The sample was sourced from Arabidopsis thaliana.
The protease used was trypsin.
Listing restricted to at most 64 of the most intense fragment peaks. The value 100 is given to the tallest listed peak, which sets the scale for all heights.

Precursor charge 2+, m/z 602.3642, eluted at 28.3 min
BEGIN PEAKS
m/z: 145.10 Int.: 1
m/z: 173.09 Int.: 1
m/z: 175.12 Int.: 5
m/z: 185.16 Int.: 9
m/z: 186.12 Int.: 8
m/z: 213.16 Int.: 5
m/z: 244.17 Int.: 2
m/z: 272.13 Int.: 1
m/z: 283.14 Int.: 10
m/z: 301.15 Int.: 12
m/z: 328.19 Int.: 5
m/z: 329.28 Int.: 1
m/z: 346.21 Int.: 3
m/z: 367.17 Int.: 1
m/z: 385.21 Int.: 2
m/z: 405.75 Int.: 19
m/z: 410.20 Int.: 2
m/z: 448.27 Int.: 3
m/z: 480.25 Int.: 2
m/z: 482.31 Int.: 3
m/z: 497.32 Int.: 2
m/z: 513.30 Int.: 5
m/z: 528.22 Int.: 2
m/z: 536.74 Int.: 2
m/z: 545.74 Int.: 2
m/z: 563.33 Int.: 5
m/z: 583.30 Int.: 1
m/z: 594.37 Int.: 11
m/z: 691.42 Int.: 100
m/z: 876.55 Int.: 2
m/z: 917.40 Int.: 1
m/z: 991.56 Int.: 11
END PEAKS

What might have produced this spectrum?
LVDGKPPPRPK (0.99)

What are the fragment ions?
185.16: a2 | 186.12: GK internal | 213.16: b2 | 244.17: y2 | 272.13: VDG internal | 301.15: DGK internal | 328.19: b3 | 346.21: y6 2+ | 385.21: b4 | 448.27: PPPR internal | 497.32: y4 | 513.30: b5 | 594.37: y5 | 691.42: y6 | 876.55: y8 | 991.56: y9